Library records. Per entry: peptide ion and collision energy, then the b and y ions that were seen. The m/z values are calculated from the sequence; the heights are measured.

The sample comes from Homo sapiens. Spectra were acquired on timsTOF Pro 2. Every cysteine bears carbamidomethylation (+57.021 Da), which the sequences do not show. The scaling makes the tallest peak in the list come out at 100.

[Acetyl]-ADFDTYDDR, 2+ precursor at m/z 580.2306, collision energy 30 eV
229.0819 5 (b2),
290.1459 18 (y2),
376.1503 17 (b3),
405.1729 15 (y3),
491.1772 7 (b4),
568.2361 21 (y4),
592.2249 13 (b5),
669.2839 89 (y5),
755.2883 7 (b6),
784.3108 100 (y6),
931.3792 20 (y7),
1046.4061 13 (y8)

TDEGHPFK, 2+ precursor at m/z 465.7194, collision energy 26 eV
294.1812 20 (y2),
391.2340 55 (y3),
403.1460 41 (b4),
528.2929 7 (y4),
540.2049 21 (b5),
585.3143 41 (y5),
637.2576 26 (b6),
714.3569 89 (y6),
784.3260 38 (b7),
829.3839 100 (y7)

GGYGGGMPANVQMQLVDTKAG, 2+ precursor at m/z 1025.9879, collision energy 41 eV
275.1714 96 (y3),
278.1135 69 (b3),
376.2191 37 (y4),
392.1565 64 (b5),
491.2460 96 (y5),
580.2184 100 (b7),
703.3985 12 (y7),
748.3083 91 (b9),
831.4570 60 (y8),
862.3512 58 (b10),
961.4196 12 (b11),
962.4976 35 (y9),
1090.5562 74 (y10),
1220.5187 60 (b13),
1471.7573 12 (y14)